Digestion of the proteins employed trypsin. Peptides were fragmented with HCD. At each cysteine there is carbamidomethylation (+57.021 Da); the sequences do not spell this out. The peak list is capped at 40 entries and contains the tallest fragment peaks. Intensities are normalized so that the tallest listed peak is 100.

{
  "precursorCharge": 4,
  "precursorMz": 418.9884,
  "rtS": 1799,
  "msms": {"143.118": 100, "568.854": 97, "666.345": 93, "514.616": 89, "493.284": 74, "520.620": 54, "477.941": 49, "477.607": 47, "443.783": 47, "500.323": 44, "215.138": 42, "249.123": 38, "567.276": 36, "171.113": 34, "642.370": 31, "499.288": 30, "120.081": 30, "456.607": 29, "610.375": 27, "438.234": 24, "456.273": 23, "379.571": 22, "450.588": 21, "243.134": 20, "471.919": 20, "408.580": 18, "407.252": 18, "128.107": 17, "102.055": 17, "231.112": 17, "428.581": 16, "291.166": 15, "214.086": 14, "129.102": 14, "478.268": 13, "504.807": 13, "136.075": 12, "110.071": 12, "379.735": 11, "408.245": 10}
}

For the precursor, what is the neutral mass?
By the relation M = (m/z − 1.00728) × 4, M is 1671.924 Da.

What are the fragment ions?
y(7)++ (443.783); y(8)++ (500.323); y(9)++ (568.854); y(9)+++ (379.571); y(10)++ (642.370); y(10)+++ (428.581); y(11)+++ (477.607); y(12)+++ (520.620); b(2) (243.134); y(1)-H2O (129.102); y(10)-CH4SO++ (610.375); a(2) (215.138); immonium E (102.055); immonium H (110.071); immonium F (120.081); y(11)+++ M+1 (477.941)

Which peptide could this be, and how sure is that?
LEFM[+15.9949]HILTRVNRK (confidence 0.99)